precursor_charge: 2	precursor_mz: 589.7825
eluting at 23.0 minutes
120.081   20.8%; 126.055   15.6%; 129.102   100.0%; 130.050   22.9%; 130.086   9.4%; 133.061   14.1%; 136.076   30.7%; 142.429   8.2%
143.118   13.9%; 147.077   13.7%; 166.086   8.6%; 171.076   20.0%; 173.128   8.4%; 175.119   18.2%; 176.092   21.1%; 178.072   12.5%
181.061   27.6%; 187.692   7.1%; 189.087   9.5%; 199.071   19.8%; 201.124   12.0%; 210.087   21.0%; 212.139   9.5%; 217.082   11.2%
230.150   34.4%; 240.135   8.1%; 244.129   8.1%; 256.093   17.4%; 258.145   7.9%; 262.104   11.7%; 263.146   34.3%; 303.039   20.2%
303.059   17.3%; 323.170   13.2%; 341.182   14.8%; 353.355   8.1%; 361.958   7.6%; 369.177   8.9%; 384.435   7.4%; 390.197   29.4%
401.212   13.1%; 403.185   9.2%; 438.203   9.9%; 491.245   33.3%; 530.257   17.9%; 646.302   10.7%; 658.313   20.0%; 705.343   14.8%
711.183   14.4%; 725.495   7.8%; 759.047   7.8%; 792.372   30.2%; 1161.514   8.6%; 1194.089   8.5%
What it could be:
1) ESGLSDVTKDQ (near certain, 99%)
Elemental formula: C47H79N13O22
Theoretical neutral mass: 1177.5463 Da
Mass error: +3.5 ppm
Backbone bonds with an ion: 7 of 10
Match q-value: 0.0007
Source protein: Protein THEM6 (THEM6, Q8WUY1)
Protein positions: 198-208
Residues the ladder does not order: E1-S2, G3-L4, D6-V7
Marked peaks: 130.050: y1-NH3; 147.077: y1; 189.087: a2; 199.071: b2-H2O; 217.082: b2; 240.135: int. SGL-H2O; 256.093: b3-H2O; 258.145: int. SGL; 262.104: y2; 369.177: b4-H2O; 390.197: y3; 403.185: int. SDVT; 491.245: y4; 705.343: y6; 792.372: y7

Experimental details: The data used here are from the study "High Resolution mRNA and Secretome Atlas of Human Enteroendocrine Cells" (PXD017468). Sample species: Homo sapiens. Sample details: material: organoid conditioned medium; treatment: forskolin; dose: 10 µM; time: 24 h secretion after 5 days differentiation; extract: 10 kDa filtrate, endogenous peptides. Proteins were digested with trypsin. Instrument used: Q Exactive HF. Fragmentation used: HCD.